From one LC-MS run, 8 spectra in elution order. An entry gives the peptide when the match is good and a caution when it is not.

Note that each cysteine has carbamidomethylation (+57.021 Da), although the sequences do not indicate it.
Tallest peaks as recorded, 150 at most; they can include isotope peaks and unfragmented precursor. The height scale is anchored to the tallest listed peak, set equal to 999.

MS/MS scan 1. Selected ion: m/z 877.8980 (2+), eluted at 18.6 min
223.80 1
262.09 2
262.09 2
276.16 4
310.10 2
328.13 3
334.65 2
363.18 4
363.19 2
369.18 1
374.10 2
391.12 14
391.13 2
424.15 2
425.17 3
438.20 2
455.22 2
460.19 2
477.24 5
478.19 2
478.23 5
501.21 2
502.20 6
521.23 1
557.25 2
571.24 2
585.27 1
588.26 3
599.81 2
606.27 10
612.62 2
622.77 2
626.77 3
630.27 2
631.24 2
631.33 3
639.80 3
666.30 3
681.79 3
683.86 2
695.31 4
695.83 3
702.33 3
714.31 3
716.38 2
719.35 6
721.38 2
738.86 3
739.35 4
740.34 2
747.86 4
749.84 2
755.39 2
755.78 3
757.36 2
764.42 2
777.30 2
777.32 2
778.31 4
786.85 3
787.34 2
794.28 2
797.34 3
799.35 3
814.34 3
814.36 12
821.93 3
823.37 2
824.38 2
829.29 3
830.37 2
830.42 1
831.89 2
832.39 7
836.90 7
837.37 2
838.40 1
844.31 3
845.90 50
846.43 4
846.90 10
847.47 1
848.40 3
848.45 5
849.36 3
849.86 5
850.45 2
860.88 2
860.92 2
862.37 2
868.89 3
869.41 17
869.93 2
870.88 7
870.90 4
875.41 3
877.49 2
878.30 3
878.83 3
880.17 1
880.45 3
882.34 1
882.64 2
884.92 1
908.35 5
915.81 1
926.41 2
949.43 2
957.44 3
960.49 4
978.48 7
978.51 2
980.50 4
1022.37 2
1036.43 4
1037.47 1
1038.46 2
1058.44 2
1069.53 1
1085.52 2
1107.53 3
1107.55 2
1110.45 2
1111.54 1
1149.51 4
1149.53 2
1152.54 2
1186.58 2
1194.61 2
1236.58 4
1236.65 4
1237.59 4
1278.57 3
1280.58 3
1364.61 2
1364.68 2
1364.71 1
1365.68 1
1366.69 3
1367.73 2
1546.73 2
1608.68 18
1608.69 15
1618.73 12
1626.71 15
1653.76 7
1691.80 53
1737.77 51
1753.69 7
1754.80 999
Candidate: M[Oxidation]NEKEEMKLENSEK
Assignment confidence: 0.50
Other contenders: MNEKEEM[Oxidation]KLENSEK - 0.10
The site of the modification is ambiguous.
Observed mass: 1753.781 Da
Fragment assignments (top candidate): [(276.16, "y2"), (363.19, "y3"), (477.24, "y4"), (606.27, "y5"), (719.35, "y6"), (847.47, "y7"), (978.48, "y8"), (1107.53, "y9"), (1236.58, "y10"), (1364.68, "y11"), (262.09, "b2"), (391.12, "b3"), (777.30, "b6"), (908.35, "b7"), (1036.43, "b8"), (1149.53, "b9"), (1278.57, "b10"), (639.80, "b10++"), (1608.68, "b13"), (588.26, "y5-H2O"), (702.33, "y6-NH3"), (830.42, "y7-NH3"), (960.49, "y8-H2O"), (738.86, "y12-NH3++"), (374.10, "b3-NH3"), (501.21, "b4-H2O"), (502.20, "b4-NH3"), (631.24, "b5-NH3"), (845.90, "p-CH4SO++"), (868.89, "p-H2O++"), (1754.80, "p"), (1365.68, "y11 isotope")]

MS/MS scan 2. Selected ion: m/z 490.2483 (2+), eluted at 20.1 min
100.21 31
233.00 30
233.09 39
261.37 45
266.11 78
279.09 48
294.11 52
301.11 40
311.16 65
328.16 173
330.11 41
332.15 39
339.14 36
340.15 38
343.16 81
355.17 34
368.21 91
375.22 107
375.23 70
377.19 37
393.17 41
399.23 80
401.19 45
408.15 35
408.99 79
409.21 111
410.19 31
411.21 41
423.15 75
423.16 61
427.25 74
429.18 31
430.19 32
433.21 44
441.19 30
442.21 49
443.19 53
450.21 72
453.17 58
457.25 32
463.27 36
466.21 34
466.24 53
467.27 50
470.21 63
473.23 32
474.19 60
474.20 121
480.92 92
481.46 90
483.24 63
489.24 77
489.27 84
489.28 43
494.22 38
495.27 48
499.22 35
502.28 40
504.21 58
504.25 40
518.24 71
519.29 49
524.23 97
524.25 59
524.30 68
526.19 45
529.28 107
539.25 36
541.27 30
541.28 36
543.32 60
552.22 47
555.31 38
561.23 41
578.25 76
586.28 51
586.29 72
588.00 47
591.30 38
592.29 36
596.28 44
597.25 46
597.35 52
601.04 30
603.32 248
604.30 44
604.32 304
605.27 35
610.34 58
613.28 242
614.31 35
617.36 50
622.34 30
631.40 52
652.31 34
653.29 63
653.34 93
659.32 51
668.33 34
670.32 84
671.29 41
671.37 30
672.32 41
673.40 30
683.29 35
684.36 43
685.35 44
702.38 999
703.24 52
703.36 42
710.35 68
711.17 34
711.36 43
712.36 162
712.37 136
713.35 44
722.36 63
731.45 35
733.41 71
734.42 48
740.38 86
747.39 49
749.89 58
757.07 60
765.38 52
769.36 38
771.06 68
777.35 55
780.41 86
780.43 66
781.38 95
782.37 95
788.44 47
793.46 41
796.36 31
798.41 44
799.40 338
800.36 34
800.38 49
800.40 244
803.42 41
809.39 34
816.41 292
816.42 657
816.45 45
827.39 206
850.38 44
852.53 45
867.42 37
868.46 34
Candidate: YNVNNVEK
Assignment confidence: 0.98
Bonds covered: 4 of 7
Protein match: Uncharacterized protein (D1632_04400, A0A3M7LFU8)
Taxon: Chryseobacterium nematophagum
Observed mass: 978.482 Da
Fragment assignments: [(375.23, "y3"), (603.32, "y5"), (702.38, "y6"), (816.42, "y7"), (377.19, "b3"), (605.27, "b5"), (586.28, "y5-NH3"), (684.36, "y6-H2O"), (685.35, "y6-NH3"), (798.41, "y7-H2O"), (799.40, "y7-NH3"), (474.20, "b4-NH3"), (328.16, "int. NVN"), (343.16, "int. NVE"), (800.40, "y7-NH3 isotope")]

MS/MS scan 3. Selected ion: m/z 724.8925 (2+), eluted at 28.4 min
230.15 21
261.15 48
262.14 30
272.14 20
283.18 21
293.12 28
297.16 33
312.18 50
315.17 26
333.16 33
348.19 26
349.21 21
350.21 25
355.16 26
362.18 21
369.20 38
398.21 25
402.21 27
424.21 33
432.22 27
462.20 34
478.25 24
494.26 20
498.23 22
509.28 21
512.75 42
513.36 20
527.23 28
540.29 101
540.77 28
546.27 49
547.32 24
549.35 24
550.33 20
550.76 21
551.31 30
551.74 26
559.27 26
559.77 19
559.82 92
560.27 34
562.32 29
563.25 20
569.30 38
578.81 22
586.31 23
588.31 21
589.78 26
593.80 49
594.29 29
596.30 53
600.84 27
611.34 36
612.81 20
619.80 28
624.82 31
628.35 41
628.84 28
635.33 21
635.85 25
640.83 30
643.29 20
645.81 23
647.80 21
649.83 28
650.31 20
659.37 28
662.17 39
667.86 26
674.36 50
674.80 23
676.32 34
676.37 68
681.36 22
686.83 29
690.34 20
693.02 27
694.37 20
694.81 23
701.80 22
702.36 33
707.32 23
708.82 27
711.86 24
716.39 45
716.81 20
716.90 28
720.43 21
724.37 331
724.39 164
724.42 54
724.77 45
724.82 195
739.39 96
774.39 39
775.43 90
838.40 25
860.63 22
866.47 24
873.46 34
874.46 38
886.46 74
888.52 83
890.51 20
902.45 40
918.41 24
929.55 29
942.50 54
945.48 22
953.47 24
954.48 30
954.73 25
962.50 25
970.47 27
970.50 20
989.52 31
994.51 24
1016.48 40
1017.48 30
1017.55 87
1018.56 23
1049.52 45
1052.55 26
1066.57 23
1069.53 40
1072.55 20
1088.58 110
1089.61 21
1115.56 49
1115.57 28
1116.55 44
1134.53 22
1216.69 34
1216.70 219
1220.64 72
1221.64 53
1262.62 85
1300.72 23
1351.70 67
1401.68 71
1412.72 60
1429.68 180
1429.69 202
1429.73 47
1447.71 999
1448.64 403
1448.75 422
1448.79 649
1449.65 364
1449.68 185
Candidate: MTKAELVNTISNK
Assignment confidence: 0.90
Bonds covered: 10 of 12
Protein match: Integration host factor subunit beta (D1631_15005, A0A3M7THV8)
Taxon: Chryseobacterium nematophagum
Observed mass: 1447.770 Da
Fragment assignments: [(261.15, "y2"), (348.19, "y3"), (562.32, "y5"), (676.37, "y6"), (775.43, "y7"), (888.52, "y8"), (1017.55, "y9"), (509.28, "y9++"), (1088.58, "y10"), (1216.69, "y11"), (659.37, "y12++"), (432.22, "b4"), (674.36, "b6"), (551.31, "b10++"), (1300.72, "y12-NH3"), (970.50, "b9-H2O"), (586.31, "b11-NH3++"), (716.39, "p-NH3++"), (716.90, "p-NH3++ isotope"), (1018.56, "y9 isotope")]

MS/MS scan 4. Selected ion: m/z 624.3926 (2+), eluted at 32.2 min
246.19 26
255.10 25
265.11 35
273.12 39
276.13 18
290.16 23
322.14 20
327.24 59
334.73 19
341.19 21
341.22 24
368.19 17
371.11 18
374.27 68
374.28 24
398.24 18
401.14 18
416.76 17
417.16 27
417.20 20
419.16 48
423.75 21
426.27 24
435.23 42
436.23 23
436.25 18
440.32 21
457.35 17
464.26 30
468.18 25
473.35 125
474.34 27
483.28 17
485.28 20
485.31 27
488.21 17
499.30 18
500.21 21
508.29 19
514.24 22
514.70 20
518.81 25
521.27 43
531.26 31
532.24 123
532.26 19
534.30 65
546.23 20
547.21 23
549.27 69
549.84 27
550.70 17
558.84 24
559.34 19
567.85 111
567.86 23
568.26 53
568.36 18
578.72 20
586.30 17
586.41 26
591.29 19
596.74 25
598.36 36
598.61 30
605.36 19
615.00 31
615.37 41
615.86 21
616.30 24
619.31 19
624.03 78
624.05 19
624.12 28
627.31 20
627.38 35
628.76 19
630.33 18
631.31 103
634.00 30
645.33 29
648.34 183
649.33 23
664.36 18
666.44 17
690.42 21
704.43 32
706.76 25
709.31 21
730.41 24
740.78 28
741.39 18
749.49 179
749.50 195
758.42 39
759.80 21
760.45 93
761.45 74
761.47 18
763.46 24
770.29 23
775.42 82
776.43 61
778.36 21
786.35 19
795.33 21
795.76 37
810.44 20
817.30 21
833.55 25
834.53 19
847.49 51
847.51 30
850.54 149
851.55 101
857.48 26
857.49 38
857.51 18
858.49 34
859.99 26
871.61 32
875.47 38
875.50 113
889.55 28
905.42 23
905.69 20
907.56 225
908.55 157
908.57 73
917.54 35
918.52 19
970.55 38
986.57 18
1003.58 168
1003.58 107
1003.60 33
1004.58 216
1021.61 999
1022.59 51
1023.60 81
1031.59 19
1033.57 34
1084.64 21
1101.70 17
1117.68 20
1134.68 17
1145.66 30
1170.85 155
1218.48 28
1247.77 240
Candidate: LINGTYIVKVK
Assignment confidence: 0.99
Bonds covered: 7 of 10
Protein match: T9SS C-terminal target domain-containing protein (D1632_13320, A0A3M7L755)
Taxon: Chryseobacterium nematophagum
Observed mass: 1246.771 Da
Fragment assignments: [(374.27, "y3"), (473.35, "y4"), (749.49, "y6"), (850.54, "y7"), (907.56, "y8"), (1021.61, "y9"), (1134.68, "y10"), (567.85, "y10++"), (341.22, "b3"), (398.24, "b4"), (775.42, "b7"), (416.76, "y7-H2O++"), (889.55, "y8-H2O"), (1003.60, "y9-H2O"), (1004.58, "y9-NH3"), (1117.68, "y10-NH3"), (558.84, "y10-H2O++"), (645.33, "b6-NH3"), (758.42, "b7-NH3"), (857.48, "b8-NH3"), (1084.64, "b10-NH3"), (615.37, "p-H2O++"), (1247.77, "p"), (327.24, "int. VKV"), (435.23, "int. GTYI"), (440.32, "int. IVKV"), (436.23, "int. GTYI isotope"), (559.34, "y10-H2O++ isotope"), (776.43, "b7 isotope"), (851.55, "y7 isotope"), (908.57, "y8 isotope")]

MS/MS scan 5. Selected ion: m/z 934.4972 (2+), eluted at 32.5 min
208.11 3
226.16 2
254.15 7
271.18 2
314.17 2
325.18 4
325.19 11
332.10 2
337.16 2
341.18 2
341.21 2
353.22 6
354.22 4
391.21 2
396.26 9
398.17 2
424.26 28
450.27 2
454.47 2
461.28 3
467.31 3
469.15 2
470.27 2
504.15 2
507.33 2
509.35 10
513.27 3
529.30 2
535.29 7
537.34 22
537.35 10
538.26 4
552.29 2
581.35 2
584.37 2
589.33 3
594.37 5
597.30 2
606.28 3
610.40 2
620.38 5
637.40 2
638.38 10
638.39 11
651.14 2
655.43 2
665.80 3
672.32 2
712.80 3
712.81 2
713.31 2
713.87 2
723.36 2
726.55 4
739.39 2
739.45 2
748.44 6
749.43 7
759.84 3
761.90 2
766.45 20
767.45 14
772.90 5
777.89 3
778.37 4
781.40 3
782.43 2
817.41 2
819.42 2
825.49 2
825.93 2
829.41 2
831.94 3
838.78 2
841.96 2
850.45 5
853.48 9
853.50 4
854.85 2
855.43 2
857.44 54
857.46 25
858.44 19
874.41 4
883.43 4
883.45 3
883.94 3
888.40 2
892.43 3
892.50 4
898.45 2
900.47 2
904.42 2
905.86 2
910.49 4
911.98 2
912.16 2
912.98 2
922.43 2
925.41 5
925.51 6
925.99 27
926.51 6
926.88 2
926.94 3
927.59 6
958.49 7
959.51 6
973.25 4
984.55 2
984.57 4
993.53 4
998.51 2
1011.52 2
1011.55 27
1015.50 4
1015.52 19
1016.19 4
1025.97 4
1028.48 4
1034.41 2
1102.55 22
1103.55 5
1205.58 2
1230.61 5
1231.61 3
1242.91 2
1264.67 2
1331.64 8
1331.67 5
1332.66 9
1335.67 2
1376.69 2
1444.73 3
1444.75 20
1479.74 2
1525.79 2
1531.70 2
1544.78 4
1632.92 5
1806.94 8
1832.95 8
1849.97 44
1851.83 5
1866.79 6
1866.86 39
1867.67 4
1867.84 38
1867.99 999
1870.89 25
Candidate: APGVVITQSGTPGNEATIR
Assignment confidence: 0.90
Bonds covered: 11 of 18
Observed mass: 1866.980 Da
Fragment assignments: [(589.33, "y5"), (857.44, "y8"), (958.49, "y9"), (1015.52, "y10"), (1102.55, "y11"), (1230.61, "y12"), (1331.67, "y13"), (1444.75, "y14"), (850.45, "y17++"), (325.19, "b4"), (424.26, "b5"), (537.34, "b6"), (638.38, "b7"), (766.45, "b8"), (853.48, "b9"), (910.49, "b10"), (1011.55, "b11"), (1479.74, "b16"), (271.18, "y2-NH3"), (998.51, "y10-NH3"), (713.87, "y14-H2O++"), (1525.79, "y15-H2O"), (841.96, "y17-NH3++"), (208.11, "b3-H2O"), (620.38, "b7-H2O"), (748.44, "b8-H2O"), (749.43, "b8-NH3"), (892.50, "b10-H2O"), (993.53, "b11-H2O"), (396.26, "a5"), (509.35, "a6"), (610.40, "a7"), (825.49, "a9"), (925.51, "p-H2O++"), (925.99, "p-NH3++"), (1867.99, "p"), (767.45, "b8 isotope"), (858.44, "y8 isotope"), (1103.55, "y11 isotope"), (1231.61, "y12 isotope")]

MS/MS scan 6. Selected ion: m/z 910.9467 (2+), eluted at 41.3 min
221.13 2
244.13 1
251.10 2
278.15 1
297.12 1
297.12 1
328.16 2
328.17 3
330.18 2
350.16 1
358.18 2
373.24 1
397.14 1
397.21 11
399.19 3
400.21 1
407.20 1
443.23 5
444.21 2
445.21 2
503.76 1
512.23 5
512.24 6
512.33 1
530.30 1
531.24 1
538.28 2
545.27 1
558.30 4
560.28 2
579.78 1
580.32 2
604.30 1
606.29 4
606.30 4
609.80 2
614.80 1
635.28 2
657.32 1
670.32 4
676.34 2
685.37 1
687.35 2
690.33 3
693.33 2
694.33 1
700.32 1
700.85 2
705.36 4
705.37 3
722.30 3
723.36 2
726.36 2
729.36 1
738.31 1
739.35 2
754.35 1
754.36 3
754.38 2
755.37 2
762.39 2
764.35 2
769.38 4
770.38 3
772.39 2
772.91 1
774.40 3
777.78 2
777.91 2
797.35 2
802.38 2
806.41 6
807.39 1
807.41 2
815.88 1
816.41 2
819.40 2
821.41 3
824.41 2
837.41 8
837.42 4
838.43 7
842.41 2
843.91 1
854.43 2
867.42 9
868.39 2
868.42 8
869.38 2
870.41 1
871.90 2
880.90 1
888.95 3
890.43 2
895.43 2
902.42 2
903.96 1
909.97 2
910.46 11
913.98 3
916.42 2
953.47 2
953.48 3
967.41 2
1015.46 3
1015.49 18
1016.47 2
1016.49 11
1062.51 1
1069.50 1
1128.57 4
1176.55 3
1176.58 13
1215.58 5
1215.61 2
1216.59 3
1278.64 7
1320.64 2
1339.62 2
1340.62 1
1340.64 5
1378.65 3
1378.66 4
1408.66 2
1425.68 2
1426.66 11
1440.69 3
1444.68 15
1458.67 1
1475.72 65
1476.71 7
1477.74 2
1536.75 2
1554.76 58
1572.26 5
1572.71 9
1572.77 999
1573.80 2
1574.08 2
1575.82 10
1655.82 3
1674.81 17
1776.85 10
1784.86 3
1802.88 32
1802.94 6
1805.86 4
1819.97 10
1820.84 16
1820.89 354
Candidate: FTPPYSLFNNKDYSK
Assignment confidence: 0.90
Bonds covered: 11 of 14
Protein match: Outer membrane protein assembly factor BamA (bamA, A0A3M7TE86)
Taxon: Chryseobacterium nematophagum
Observed mass: 1819.879 Da
Fragment assignments: [(397.21, "y3"), (512.23, "y4"), (754.38, "y6"), (1015.49, "y8"), (1128.57, "y9"), (1215.61, "y10"), (1378.66, "y11"), (1475.72, "y12"), (1572.77, "y13"), (837.41, "y14++"), (443.23, "b4"), (606.29, "b5"), (693.33, "b6"), (806.41, "b7"), (953.48, "b8"), (1458.67, "y12-NH3"), (729.36, "y12-H2O++"), (1554.76, "y13-H2O"), (1655.82, "y14-H2O"), (328.17, "b3-H2O"), (221.13, "a2"), (902.42, "p-NH3++"), (1820.89, "p"), (244.13, "int. KD"), (251.10, "int. YS"), (358.18, "int. PPY"), (445.21, "int. PPYS"), (558.30, "int. PPYSL"), (705.36, "int. PPYSLF"), (694.33, "b6 isotope"), (807.41, "b7 isotope"), (1016.49, "y8 isotope")]

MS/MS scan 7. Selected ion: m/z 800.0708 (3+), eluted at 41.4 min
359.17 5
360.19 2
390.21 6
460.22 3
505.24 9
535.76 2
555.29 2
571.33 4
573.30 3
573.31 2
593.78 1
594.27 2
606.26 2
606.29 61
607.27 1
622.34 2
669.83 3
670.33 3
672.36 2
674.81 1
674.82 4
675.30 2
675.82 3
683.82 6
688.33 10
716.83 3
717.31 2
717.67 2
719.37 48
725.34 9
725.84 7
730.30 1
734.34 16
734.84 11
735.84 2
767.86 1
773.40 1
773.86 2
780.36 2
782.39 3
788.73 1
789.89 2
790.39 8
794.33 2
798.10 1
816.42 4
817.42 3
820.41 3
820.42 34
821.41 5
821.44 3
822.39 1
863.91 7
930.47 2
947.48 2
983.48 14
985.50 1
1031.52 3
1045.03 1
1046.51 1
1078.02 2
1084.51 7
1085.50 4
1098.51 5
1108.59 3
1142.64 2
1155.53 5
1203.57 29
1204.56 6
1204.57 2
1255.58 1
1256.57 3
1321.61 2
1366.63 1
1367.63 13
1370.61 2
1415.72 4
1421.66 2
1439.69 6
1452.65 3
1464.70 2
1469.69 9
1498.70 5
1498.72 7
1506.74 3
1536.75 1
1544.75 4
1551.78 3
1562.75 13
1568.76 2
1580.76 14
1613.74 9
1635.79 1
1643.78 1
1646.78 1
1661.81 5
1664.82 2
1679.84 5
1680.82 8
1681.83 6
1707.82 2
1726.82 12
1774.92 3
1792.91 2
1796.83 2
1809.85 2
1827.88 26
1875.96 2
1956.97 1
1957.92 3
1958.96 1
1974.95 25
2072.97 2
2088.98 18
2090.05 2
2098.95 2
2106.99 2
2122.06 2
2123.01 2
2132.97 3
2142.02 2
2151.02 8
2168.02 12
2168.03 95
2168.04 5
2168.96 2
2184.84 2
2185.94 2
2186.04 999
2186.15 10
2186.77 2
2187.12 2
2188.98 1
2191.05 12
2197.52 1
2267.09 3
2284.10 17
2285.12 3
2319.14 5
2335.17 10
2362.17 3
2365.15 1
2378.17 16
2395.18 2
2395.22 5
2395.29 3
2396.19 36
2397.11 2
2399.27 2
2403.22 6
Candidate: LVPNFTLDKNTGDYTITDNTR
Assignment confidence: 0.90
Bonds covered: 17 of 20
Observed mass: 2397.191 Da
Fragment assignments: [(390.21, "y3"), (505.24, "y4"), (606.29, "y5"), (719.37, "y6"), (360.19, "y6++"), (820.42, "y7"), (983.48, "y8"), (1098.51, "y9"), (1155.53, "y10"), (1256.57, "y11"), (1370.61, "y12"), (1498.72, "y13"), (1613.74, "y14"), (1726.82, "y15"), (863.91, "y15++"), (1827.88, "y16"), (1974.95, "y17"), (2088.98, "y18"), (2186.04, "y19"), (571.33, "b5"), (1142.64, "b10"), (622.34, "b11++"), (1415.72, "b13"), (789.89, "b14++"), (1679.84, "b15"), (1792.91, "b16"), (947.48, "b17++"), (1809.85, "y16-H2O"), (1957.92, "y17-NH3"), (2168.03, "y19-H2O"), (1084.51, "y19-H2O++"), (2267.09, "y20-H2O"), (1661.81, "b15-H2O"), (1774.92, "b16-H2O"), (1875.96, "b17-H2O"), (359.17, "int. PNF"), (460.22, "int. PNFT"), (573.30, "int. PNFTL"), (688.33, "int. PNFTLD")]

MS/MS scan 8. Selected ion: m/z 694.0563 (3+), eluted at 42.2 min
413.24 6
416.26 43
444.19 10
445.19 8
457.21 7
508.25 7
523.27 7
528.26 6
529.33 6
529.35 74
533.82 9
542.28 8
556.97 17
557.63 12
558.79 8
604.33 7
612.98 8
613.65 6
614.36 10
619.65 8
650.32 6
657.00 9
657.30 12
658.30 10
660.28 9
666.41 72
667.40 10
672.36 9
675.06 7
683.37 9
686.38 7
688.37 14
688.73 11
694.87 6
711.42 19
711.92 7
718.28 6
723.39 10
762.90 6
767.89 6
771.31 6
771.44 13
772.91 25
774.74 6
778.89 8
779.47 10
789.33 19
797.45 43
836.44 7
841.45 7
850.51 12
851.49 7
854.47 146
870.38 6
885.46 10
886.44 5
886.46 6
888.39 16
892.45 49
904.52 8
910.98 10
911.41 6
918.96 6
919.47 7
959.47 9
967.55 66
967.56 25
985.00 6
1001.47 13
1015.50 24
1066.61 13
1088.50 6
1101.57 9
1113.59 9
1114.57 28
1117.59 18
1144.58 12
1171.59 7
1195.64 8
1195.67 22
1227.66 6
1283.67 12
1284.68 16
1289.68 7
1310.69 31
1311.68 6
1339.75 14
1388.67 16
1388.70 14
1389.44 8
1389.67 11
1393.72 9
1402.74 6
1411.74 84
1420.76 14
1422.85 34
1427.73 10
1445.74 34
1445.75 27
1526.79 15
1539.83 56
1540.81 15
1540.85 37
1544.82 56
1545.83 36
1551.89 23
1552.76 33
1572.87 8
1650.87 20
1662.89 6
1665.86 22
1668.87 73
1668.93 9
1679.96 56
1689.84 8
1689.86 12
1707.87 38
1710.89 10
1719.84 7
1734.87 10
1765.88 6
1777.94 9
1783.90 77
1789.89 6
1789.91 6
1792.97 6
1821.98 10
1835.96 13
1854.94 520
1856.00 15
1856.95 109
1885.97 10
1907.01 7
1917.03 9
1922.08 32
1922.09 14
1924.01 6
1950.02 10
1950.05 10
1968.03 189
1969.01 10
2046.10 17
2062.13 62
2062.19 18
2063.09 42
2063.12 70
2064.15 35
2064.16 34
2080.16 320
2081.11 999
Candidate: GTNKQEVRFGIASGVYLLK
Assignment confidence: 0.90
Bonds covered: 13 of 18
Observed mass: 2079.147 Da
Fragment assignments: [(779.47, "y7"), (850.51, "y8"), (1422.85, "y13"), (1551.89, "y14"), (1679.96, "y15"), (904.52, "y16++"), (1922.08, "y17"), (1117.59, "b10"), (1388.70, "b13"), (1445.75, "b14"), (723.39, "b14++"), (1544.82, "b15"), (772.91, "b15++"), (1707.87, "b16"), (910.98, "b17++"), (1662.89, "y15-NH3"), (1283.67, "b12-H2O"), (1284.68, "b12-NH3"), (1427.73, "b14-H2O"), (1526.79, "b15-H2O"), (1689.86, "b16-H2O"), (1917.03, "b18-NH3"), (2080.16, "p"), (1545.83, "b15 isotope")]
Probable second peptide in the scan: IIADEKTDEVLGMHIIGAR, charge 3, m/z 694.37; its peaks: y4 416.26, y5 529.35, y6 666.41, y7 797.45, y8 854.47, b8 886.46, y9 967.55, b9 1015.50, y10 1066.61, b10 1114.57, y12 1310.69, y13 1411.74, y14 1539.83, b14 1552.76, b15 1665.86, y15 1668.87, y16 1783.90, b17 1835.96, y17 1854.94, y18 1968.03

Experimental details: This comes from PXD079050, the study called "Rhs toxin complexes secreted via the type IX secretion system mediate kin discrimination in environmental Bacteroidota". The sample was prepared from Chryseobacterium nematophagum. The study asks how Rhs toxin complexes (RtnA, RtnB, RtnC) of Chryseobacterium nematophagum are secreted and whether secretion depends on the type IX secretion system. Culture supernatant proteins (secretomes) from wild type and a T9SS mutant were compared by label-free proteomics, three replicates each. Sample conditions: material: culture supernatant (secreted proteins); genotype: wild type; time: overnight culture; extract: TCA precipitation. The peptides result from digestion with trypsin. Spectra from timsTOF HT.